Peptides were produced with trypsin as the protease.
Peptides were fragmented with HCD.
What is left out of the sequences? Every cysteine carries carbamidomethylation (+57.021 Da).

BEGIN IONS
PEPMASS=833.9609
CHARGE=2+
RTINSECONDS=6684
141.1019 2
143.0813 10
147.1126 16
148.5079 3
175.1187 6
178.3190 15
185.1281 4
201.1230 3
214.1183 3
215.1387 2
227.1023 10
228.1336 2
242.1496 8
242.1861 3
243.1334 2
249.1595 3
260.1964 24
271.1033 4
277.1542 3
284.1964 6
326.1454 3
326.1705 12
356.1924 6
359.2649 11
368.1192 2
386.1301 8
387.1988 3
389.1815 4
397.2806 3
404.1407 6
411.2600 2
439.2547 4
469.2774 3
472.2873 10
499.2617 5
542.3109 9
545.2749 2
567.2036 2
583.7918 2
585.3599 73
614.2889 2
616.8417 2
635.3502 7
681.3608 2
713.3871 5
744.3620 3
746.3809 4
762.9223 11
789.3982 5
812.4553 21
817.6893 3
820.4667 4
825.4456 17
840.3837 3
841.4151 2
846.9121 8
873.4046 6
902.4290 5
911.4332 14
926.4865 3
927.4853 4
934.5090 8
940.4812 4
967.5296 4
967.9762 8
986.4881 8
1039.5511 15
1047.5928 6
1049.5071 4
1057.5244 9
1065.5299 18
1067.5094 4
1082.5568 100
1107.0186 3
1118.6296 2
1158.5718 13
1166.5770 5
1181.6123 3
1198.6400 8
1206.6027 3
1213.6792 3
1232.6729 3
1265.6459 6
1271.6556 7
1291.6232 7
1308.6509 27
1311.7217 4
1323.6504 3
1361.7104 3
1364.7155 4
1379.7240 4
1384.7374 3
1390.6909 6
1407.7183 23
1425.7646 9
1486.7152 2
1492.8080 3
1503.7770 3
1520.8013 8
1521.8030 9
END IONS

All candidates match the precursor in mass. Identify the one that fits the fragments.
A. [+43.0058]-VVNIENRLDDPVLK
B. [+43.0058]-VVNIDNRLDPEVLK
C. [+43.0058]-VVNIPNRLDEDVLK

Choice B ([+43.0058]-VVNIDNRLDPEVLK). How many b and y ions match? 15 for A, 19 for B and 15 for C.

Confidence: probable, 90%
Marked peaks:
143.0813,b1
147.1126,y1
214.1183,internal-VN
227.1023,internal-PE
228.1336,internal-NI
242.1496,b2
242.1861,y2-H2O
260.1964,y2
326.1705,internal-LDP
356.1924,b3
359.2649,y3
439.2547,internal-PEVL
469.2774,b4
499.2617,internal-IDNR
542.3109,y9++
585.3599,y5
713.3871,y12++
762.9223,y13++
825.4456,parent-NH3++
967.5296,b8
1065.5299,b9-NH3
1082.5568,b9
1181.6123,y10-NH3
1198.6400,y10
1291.6232,b11-NH3
1308.6509,b11
1311.7217,y11
1379.7240,a12
1390.6909,b12-NH3
1407.7183,b12
1425.7646,y12
1492.8080,a13
1503.7770,b13-NH3
1520.8013,b13
1521.8030,b13 13C